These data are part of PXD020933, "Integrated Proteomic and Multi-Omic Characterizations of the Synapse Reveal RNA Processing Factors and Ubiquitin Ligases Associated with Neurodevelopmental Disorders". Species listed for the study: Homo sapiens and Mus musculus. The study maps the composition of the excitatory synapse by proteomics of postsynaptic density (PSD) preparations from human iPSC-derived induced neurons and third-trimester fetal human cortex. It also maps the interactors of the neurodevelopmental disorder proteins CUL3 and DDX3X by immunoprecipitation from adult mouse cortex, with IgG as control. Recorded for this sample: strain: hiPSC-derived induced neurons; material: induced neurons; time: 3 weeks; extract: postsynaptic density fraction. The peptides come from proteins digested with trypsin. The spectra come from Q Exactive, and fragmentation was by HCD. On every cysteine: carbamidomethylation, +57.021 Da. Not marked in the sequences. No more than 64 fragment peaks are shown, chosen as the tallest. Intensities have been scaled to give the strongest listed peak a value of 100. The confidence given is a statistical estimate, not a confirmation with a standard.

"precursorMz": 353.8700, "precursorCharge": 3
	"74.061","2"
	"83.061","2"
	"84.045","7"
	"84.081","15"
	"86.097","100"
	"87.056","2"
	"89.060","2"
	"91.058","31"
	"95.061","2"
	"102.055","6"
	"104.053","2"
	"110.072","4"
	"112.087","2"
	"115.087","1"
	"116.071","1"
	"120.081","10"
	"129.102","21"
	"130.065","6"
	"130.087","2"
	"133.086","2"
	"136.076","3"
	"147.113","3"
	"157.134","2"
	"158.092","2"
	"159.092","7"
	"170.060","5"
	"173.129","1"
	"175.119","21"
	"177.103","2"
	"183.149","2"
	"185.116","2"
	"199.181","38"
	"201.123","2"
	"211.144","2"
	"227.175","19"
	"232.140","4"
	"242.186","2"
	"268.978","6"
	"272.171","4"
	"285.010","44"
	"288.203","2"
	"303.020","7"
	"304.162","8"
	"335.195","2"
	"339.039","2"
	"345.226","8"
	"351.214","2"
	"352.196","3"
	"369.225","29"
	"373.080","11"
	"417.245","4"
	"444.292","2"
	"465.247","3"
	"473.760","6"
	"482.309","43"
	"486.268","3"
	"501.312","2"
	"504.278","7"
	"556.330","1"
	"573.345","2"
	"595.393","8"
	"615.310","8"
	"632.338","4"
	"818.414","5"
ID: LKWQSLER (very strong, 99%)
Modifications: none
Calculated mass: 1058.5873 Da
Mass error: +0.8 ppm
Cleavages seen: 7 of 7
Order not shown by the fragments: none
Ions assigned: 84.045 = imm. E-H2O | 84.081 = imm. K-NH3 | 86.097 = imm. L/I | 102.055 = imm. E | 112.087 = imm. R-NH3 | 158.092 = y1-NH3 | 159.092 = imm. W | 175.119 = y1 | 242.186 = b2 | 304.162 = y2 | 417.245 = y3 | 465.247 = y7-NH3 2+ | 473.760 = y7 2+ | 486.268 = y4-H2O | 504.278 = y4 | 556.330 = b4 | 615.310 = y5-NH3 | 632.338 = y5 | 818.414 = y6